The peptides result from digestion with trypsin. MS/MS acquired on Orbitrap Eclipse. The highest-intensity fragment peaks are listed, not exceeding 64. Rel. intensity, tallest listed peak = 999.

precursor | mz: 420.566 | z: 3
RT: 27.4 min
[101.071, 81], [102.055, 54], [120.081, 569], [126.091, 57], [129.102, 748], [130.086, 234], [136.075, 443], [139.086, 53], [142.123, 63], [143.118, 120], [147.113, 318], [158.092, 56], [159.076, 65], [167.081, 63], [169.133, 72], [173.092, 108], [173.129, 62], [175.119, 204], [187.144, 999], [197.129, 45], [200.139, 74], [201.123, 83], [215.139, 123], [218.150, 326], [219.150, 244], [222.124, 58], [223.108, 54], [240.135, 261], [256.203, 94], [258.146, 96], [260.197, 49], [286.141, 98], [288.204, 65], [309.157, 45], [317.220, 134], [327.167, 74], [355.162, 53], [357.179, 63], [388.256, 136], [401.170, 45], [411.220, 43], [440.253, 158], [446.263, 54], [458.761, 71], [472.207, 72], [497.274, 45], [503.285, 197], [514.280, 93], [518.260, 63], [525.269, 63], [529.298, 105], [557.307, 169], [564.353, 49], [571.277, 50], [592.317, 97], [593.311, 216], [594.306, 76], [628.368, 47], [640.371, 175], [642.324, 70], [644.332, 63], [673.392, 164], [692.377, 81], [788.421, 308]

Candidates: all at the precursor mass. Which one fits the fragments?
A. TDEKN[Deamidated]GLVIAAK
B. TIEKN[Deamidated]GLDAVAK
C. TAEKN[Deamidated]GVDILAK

B, that is, TIEKN[Deamidated]GLDAVAK.

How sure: 0.99
Fragment annotation: 147.113: y1+, 218.150: y2+, 317.220: y3+, 388.256: y4+, 503.285: y5+, 673.392: y7+, 788.421: y8+, 458.761: y9++, 215.139: b2+, 644.332: b6+, 129.102: y1-H2O+, 130.086: y1-NH3+, 200.139: y2-H2O+, 201.123: y2-NH3+, 514.280: y10-H2O++, 197.129: b2-H2O+, 187.144: a2+, 286.141: N[Deamidated]GL internal, 357.179: GLDA internal, 401.170: N[Deamidated]GLD internal, 102.055: imm E